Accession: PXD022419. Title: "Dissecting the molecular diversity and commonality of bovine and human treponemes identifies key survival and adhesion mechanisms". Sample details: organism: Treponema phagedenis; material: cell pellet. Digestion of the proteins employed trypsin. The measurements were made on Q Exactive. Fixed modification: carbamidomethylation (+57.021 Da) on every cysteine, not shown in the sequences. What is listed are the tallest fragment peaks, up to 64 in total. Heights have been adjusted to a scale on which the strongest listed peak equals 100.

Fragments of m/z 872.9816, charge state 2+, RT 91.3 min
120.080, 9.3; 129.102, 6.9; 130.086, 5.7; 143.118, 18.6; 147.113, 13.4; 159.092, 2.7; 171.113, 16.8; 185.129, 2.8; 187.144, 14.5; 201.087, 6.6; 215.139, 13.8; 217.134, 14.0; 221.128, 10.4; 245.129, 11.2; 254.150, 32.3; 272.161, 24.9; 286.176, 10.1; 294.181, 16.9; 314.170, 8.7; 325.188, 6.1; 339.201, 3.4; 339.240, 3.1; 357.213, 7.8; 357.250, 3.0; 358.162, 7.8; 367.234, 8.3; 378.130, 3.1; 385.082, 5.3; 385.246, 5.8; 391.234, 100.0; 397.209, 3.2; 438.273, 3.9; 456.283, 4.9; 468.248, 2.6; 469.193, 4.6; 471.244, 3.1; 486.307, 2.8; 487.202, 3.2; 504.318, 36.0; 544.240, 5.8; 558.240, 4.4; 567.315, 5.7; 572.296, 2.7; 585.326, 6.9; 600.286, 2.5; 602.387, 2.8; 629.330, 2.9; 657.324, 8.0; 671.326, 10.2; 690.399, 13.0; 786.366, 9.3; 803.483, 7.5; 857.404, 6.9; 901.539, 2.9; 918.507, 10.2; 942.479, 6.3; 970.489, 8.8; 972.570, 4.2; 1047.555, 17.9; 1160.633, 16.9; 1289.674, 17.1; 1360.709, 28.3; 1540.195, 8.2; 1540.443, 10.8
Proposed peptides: {"AVTLAELEDIWLPFK": "99%"}
PTMs: none; Formula: C84H129N17O23; Intensity explained: 80%; Order not shown by the fragments: A1-V2
Assigned peaks: 147.113 = y1 +K, 294.181 = y2 +F, 391.234 = y3 +P, 504.318 = y4 +L, 690.399 = y5 +W, 803.483 = y6 +I, 918.507 = y7 +D, 1047.555 = y8 +E, 1160.633 = y9 +L, 1289.674 = y10 +E, 1360.709 = y11 +A, 171.113 = b2 +AV, 272.161 = b3 +T, 385.246 = b4 +L, 456.283 = b5 +A, 585.326 = b6 +E, 942.479 = b9 +LED, 129.102 = y1-H2O, 130.086 = y1-NH3, 486.307 = y4-H2O, 254.150 = b3-H2O, 367.234 = b4-H2O, 438.273 = b5-H2O, 567.315 = b6-H2O, 143.118 = a2, 357.250 = a4, 185.129 = int LA, 187.144 = int TL-CO, 201.087 = int AE, 215.139 = int TL, 217.134 = int PF-CO, 245.129 = int PF, 286.176 = int TLA, 314.170 = int LAE, 358.162 = int LED, 471.244 = int LEDI, 487.202 = int ELED, 544.240 = int EDIW, 120.080 = immonium F, 159.092 = immonium W